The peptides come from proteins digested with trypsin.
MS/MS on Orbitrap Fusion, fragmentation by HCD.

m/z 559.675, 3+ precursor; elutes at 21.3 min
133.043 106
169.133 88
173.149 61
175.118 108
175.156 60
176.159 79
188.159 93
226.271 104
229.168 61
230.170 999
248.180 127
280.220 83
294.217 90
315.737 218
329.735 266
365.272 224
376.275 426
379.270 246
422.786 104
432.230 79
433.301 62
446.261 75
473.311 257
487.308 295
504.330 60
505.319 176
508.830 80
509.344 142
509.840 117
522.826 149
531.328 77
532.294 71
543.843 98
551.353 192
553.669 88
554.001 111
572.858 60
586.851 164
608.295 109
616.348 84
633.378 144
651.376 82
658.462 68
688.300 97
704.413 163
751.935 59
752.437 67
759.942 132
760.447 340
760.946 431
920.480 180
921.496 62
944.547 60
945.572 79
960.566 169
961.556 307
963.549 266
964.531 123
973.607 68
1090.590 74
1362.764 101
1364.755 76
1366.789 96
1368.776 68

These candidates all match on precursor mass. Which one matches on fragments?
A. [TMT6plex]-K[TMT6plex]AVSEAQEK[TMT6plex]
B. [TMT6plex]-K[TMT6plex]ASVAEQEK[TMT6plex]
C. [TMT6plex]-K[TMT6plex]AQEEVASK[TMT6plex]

A

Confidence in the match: very high
Peak annotations:
230.17	cleaved tag
294.22	b1 2+
329.74	b2 2+
376.28	y1
379.27	b3 2+
422.79	b4 2+
487.31	b5 2+
505.32	y2
522.83	b6 2+
553.67	precursor-H2O 3+
554.00	precursor-NH3 3+
586.85	b7 2+
616.35	y3-NH3
633.38	y3
651.38	b8 2+
658.46	b2
704.41	y4
920.48	y6
973.61	b5
1090.59	y8